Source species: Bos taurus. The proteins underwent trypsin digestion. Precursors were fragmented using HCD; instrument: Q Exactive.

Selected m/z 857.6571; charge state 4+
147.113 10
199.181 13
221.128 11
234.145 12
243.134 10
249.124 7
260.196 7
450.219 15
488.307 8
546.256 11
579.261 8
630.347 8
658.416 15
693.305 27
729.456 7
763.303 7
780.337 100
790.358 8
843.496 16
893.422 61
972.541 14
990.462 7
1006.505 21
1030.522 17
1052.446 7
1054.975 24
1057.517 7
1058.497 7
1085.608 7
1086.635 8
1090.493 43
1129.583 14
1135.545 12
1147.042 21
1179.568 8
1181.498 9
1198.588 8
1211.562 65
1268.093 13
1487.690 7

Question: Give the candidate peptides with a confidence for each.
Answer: TAHYGM[Oxidation]LFDEYQGLSHLEALEILSNESESK (0.99)

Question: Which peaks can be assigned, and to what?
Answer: y(1)+ 147.113 | y(2)+ 234.145 | y(4)+ 450.219 | y(5)+ 579.261 | y(6)+ 693.305 | y(7)+ 780.337 | y(8)+ 893.422 | y(9)+ 1006.505 | y(10)+ 1135.545 | b(7)+ 790.358 | b(9)+ 1052.446 | b(10)+ 1181.498 | b(17)++ 990.462 | b(18)++ 1054.975 | b(19)++ 1090.493 | b(20)++ 1147.042 | b(21)++ 1211.562 | b(22)++ 1268.093 | y(7)-NH3+ 763.303 | y(21)-H2O++ 1179.568 | internal LE 243.134
Probably co-isolated: TFDSIISSNC[Carbamidomethyl]TEELENAGIEVLK (3+, m/z 857.08): b(2)+ 249.124 | y(2)+ 260.196 | y(4)+ 488.307 | y(6)+ 658.416 | y(7)+ 729.456 | y(8)+ 843.496 | y(9)+ 972.541